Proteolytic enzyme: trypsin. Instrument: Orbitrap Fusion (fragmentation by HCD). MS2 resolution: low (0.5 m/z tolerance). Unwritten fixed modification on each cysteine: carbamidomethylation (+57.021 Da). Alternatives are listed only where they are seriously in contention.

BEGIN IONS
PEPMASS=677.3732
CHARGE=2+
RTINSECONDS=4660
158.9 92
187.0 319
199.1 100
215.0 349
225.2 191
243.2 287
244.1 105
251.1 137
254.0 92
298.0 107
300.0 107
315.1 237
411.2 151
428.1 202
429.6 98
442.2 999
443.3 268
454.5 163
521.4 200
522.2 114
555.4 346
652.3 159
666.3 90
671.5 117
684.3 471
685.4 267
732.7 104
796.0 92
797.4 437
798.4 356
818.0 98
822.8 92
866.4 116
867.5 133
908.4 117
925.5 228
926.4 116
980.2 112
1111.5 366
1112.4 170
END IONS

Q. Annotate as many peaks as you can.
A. 442.2 = y4, 555.4 = y5, 684.3 = y6, 797.4 = y7, 925.5 = y8, 1111.5 = y10, 243.2 = b2, 300.0 = b3, 666.3 = y6-H2O, 908.4 = y8-NH3, 225.2 = b2-H2O, 411.2 = b4-H2O, 652.3 = b6-H2O, 215.0 = a2, 443.3 = y4 13C, 685.4 = y6 13C, 926.4 = y8 13C, 1112.4 = y10 13C

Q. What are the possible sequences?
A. ELGEQLEIPLGR
Probability: 99%

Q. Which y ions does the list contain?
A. y4, y5, y6, y7, y8 and y10.

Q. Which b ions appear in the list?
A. b2 and b3.

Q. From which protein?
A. Probable cell division protein WhiA (whiA, D6GT26), residues 283 to 294.

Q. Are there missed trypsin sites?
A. Zero.